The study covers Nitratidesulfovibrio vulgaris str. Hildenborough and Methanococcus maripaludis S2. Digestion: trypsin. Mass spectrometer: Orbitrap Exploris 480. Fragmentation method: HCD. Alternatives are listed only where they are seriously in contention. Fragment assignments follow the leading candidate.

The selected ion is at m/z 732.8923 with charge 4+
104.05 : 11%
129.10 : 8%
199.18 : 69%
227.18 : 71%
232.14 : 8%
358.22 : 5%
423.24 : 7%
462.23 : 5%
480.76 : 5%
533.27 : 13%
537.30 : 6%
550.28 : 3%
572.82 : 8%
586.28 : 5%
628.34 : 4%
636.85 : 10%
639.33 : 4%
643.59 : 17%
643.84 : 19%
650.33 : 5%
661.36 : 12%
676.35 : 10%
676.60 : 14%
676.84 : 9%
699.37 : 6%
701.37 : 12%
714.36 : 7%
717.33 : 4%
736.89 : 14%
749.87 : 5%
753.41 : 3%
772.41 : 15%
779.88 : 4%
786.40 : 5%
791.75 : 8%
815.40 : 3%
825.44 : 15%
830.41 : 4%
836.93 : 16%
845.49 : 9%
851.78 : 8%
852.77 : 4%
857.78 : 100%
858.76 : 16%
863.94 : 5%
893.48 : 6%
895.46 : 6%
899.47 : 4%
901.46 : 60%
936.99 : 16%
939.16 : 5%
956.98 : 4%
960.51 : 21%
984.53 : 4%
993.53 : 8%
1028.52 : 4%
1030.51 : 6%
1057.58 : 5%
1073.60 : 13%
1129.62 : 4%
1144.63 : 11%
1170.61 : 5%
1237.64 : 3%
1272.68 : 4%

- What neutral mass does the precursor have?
  In daltons, 2927.540, from (m/z − 1.00728) × 4.

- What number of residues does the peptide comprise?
  It has 28 residues.

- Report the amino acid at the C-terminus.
  Residue: arginine (R).

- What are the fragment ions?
  y2 +GR 232.14, y4 +TE 462.23, y5 +A 533.27, y6 +K 661.36, y8 +LA 845.49, y8^2 423.24, y9 +D 960.51, y9^2 480.76, y10 +I 1073.60, y10^2 537.30, y11 +A 1144.63, y11^2 572.82, y12 +Q 1272.68, y12^2 636.85, y13^2 +E 701.37, y14^2 +A 736.89, y15^2 +A 772.41, y16^2 +E 836.93, y17^2 +I 893.48, y18^2 +S 936.99, y19^2 +I 993.53, y20^2 +K 1057.58, y22^2 +GS 1129.62, y22^3 753.41, y23^3 +D 791.75, y24^2 +T 1237.64, y24^3 825.44, y25^3 +P 857.78, y25^4 643.59, y26^3 +M 901.46, y26^4 676.35, y27^3 +I 939.16, b2 +II 227.18, b3 +M 358.22, b8 815.40, y12-17^2 628.34, y19-18^2 984.53, a2 199.18, int. PTDGSK 586.28, imm(M) 104.05, y25^4+i 643.84

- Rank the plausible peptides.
  IIMPTDGSKISIEAAEQAIDLAKATEGR, 99%